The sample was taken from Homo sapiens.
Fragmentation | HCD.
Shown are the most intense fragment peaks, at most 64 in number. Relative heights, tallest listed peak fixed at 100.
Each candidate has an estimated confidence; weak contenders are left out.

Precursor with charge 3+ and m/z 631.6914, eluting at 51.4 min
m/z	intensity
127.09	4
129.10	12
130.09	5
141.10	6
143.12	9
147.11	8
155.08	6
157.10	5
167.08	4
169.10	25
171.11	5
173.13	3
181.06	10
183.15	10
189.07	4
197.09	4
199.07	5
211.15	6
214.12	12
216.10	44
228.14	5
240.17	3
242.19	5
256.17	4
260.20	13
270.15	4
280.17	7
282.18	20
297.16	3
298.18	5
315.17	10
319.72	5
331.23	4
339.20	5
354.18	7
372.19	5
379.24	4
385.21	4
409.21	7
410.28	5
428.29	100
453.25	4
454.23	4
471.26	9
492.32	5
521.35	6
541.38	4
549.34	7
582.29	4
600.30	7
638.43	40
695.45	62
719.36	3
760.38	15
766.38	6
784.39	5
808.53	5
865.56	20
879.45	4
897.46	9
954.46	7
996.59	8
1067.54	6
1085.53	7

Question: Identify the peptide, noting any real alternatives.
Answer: SQVGVEPSIMGIGPIPAIK (confidence 0.99)

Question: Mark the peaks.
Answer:
* 127.09 = internal GP-CO
* 129.10 = y1-H2O
* 130.09 = y1-NH3
* 141.10 = internal PA-CO
* 143.12 = internal GI-CO
* 147.11 = y1
* 155.08 = internal GP
* 157.10 = internal VG
* 169.10 = internal PA
* 171.11 = internal GI
* 183.15 = internal PI-CO
* 189.07 = internal MG
* 199.07 = b2-NH3
* 211.15 = internal PI
* 216.10 = b2
* 228.14 = internal QV
* 242.19 = y2-H2O
* 256.17 = internal VGV
* 260.20 = y2
* 280.17 = internal PSI-H2O
* 282.18 = internal IPA
* 297.16 = b3-H2O
* 298.18 = internal PSI
* 315.17 = b3
* 319.72 = y6²⁺
* 331.23 = y3
* 354.18 = b4-H2O
* 372.19 = b4
* 385.21 = internal VGVE
* 410.28 = y4-H2O
* 428.29 = y4
* 453.25 = b5-H2O
* 454.23 = b5-NH3
* 471.26 = b5
* 492.32 = internal PIPAI
* 541.38 = y5
* 582.29 = b6-H2O
* 600.30 = b6
* 638.43 = y6
* 695.45 = y7
* 766.38 = b8-H2O
* 784.39 = b8
* 808.53 = y8
* 865.56 = y9
* 879.45 = b9-H2O
* 996.59 = y10
* 1085.53 = b11

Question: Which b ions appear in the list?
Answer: b2, b3, b4, b5, b6, b8 and b11.

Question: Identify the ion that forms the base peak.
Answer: Assignment for m/z 428.29: y4, i.e. the last 4 residues (PAIK), charge 1+.

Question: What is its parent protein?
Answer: Acetyl-CoA acetyltransferase, cytosolic (ACAT2, Q9BWD1), residues 284 to 302.

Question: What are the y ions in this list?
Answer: y1, y2, y3, y4, y5, y6, y7, y8, y9 and y10.